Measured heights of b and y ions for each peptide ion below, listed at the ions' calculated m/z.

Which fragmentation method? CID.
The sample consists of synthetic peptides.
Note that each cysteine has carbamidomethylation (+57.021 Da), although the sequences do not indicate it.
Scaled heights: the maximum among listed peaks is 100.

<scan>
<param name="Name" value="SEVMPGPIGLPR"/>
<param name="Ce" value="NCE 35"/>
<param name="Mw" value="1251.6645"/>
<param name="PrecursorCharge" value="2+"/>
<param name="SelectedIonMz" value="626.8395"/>
<mass>217.08 272.17 316.15 403.75 442.28 447.19 469.27 518.80 544.24 601.27 652.41 709.44 806.49 811.40 937.53 981.51 1036.60</mass>
<I>8 4 32 17 6 25 17 7 2 1 2 3 100 4 10 8 3</I>
<assignment>"b2" "y2" "b3" "y8^2+" "y4" "b4" "y9^2+" "y10^2+" "b5" "b6" "y6" "y7" "y8" "b8" "y9" "b10" "y10"</assignment>
</scan>

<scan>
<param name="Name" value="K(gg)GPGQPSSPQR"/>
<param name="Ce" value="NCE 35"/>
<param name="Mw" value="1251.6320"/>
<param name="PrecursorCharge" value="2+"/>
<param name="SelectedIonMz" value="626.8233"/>
<mass>300.17 340.18 397.22 400.23 454.24 477.24 487.26 505.75 574.29 582.30 671.35 679.35 766.38 799.41 853.42 856.43 953.48 1010.50 1078.53</mass>
<I>11 2 2 12 4 10 7 2 3 53 100 1 5 4 9 3 32 4 3</I>
<assignment>"b2" "b6^2+" "b3" "y3" "b4" "y9^2+" "y4" "y10^2+" "y5" "b5" "y6" "b6" "b7" "y7" "b8" "y8" "y9" "y10" "b10"</assignment>
</scan>

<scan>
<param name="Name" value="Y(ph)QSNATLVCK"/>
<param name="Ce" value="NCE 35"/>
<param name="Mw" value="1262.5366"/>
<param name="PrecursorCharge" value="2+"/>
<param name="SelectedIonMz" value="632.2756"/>
<mass>307.14 372.10 406.21 459.13 510.76 519.30 573.17 620.34 644.21 691.38 745.26 805.42 858.34 892.46 957.41 1020.51 1117.44</mass>
<I>35 52 28 6 4 20 8 32 12 17 6 18 14 100 23 1 35</I>
<assignment>"y2" "b2" "y3" "b3" "y9^2+" "y4" "b4" "y5" "b5" "y6" "b6" "y7" "b7" "y8" "b8" "y9" "b9"</assignment>
</scan>

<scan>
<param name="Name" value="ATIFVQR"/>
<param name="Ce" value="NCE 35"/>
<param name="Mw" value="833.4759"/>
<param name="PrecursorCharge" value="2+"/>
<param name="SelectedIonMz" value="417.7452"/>
<mass>173.09 175.12 286.18 303.18 331.70 382.23 402.25 433.24 532.31 549.31 660.37 662.40</mass>
<I>24 10 8 16 69 9 33 13 11 100 8 82</I>
<assignment>"b2" "y1" "b3" "y2" "y5^2+" "y6^2+" "y3" "b4" "b5" "y4" "b6" "y5"</assignment>
</scan>